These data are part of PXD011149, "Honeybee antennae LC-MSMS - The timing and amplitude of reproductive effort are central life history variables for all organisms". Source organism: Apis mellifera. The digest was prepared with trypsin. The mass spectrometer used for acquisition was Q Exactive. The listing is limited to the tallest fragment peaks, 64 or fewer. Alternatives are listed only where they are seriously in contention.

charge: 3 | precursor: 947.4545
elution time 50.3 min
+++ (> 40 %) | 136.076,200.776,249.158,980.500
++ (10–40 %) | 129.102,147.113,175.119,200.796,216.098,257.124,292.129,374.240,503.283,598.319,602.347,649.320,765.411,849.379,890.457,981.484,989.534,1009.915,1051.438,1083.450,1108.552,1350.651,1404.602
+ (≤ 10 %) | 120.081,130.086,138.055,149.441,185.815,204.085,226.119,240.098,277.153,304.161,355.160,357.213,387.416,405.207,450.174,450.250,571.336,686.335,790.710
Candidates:
- LYQQLDDKDEEINQQSQYVENLK (confidence 0.90)
Formula: C122H190N32O46
Monoisotopic mass: 2839.3512 Da
Intensity explained: 44%
Bond coverage: 10 of 22
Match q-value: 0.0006
Taxon: Apis mellifera
Marked peaks: [(129.10, "y1-18"), (130.09, "y1-17"), (136.08, "imm. Y"), (147.11, "y1"), (249.16, "a2"), (277.15, "b2"), (357.21, "y3-17"), (374.24, "y3"), (405.21, "b3"), (503.28, "y4"), (602.35, "y5"), (765.41, "y6"), (980.50, "y8"), (1108.55, "y9"), (1350.65, "y11")]